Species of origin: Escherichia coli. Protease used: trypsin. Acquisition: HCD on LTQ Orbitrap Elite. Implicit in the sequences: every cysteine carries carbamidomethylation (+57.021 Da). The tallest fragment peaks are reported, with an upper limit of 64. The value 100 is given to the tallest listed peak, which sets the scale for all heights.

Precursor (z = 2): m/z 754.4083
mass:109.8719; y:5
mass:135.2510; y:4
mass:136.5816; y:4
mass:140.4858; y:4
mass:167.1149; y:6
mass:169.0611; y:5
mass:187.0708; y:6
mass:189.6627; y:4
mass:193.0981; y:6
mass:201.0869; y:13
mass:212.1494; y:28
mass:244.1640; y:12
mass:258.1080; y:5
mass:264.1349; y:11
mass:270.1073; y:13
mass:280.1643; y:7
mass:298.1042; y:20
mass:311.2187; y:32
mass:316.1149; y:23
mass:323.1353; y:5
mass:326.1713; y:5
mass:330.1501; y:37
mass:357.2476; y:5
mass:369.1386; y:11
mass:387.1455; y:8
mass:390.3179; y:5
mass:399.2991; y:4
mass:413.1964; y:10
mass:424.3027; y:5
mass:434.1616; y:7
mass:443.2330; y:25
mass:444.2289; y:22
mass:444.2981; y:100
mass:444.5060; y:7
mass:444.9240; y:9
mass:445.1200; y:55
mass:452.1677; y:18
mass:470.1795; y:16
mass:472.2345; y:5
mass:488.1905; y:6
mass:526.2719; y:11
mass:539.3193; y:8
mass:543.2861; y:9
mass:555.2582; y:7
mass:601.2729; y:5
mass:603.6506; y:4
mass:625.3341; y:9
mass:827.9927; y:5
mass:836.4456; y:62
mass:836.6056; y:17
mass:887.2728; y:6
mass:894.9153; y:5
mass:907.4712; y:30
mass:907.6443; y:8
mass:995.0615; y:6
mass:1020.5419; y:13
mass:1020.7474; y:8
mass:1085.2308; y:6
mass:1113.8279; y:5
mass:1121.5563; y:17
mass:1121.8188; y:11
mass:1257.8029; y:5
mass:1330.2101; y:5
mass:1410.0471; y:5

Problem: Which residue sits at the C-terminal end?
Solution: Lysine (K)

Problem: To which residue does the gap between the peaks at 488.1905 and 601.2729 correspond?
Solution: The spacing of 113.0824 matches leucine or isoleucine (L/I), whose residue mass is 113.0841.

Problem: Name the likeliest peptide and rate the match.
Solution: EGEATLAPSLDLVGK[Label:13C(6)15N(2)]
Confidence: 0.99

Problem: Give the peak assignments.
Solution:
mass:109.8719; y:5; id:none
mass:135.2510; y:4; id:none
mass:136.5816; y:4; id:none
mass:140.4858; y:4; id:none
mass:167.1149; y:6; id:none
mass:169.0611; y:5; id:b2-H2O
mass:187.0708; y:6; id:b2
mass:189.6627; y:4; id:none
mass:193.0981; y:6; id:none
mass:201.0869; y:13; id:none
mass:212.1494; y:28; id:y2
mass:244.1640; y:12; id:none
mass:258.1080; y:5; id:int(GEA)
mass:264.1349; y:11; id:none
mass:270.1073; y:13; id:none
mass:280.1643; y:7; id:none
mass:298.1042; y:20; id:b3-H2O
mass:311.2187; y:32; id:y3
mass:316.1149; y:23; id:b3
mass:323.1353; y:5; id:none
mass:326.1713; y:5; id:none
mass:330.1501; y:37; id:none
mass:357.2476; y:5; id:none
mass:369.1386; y:11; id:b4-H2O
mass:387.1455; y:8; id:b4
mass:390.3179; y:5; id:none
mass:399.2991; y:4; id:none
mass:413.1964; y:10; id:int(PSLD)
mass:424.3027; y:5; id:y4
mass:434.1616; y:7; id:none
mass:443.2330; y:25; id:none
mass:444.2289; y:22; id:none
mass:444.2981; y:100; id:none
mass:444.5060; y:7; id:none
mass:444.9240; y:9; id:none
mass:445.1200; y:55; id:none
mass:452.1677; y:18; id:none
mass:470.1795; y:16; id:b5-H2O
mass:472.2345; y:5; id:none
mass:488.1905; y:6; id:b5
mass:526.2719; y:11; id:none
mass:539.3193; y:8; id:y5
mass:543.2861; y:9; id:none
mass:555.2582; y:7; id:none
mass:601.2729; y:5; id:b6
mass:603.6506; y:4; id:none
mass:625.3341; y:9; id:none
mass:827.9927; y:5; id:none
mass:836.4456; y:62; id:none
mass:836.6056; y:17; id:none
mass:887.2728; y:6; id:none
mass:894.9153; y:5; id:none
mass:907.4712; y:30; id:none
mass:907.6443; y:8; id:none
mass:995.0615; y:6; id:none
mass:1020.5419; y:13; id:none
mass:1020.7474; y:8; id:none
mass:1085.2308; y:6; id:none
mass:1113.8279; y:5; id:none
mass:1121.5563; y:17; id:none
mass:1121.8188; y:11; id:none
mass:1257.8029; y:5; id:none
mass:1330.2101; y:5; id:none
mass:1410.0471; y:5; id:none

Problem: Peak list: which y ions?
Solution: y2, y3, y4 and y5.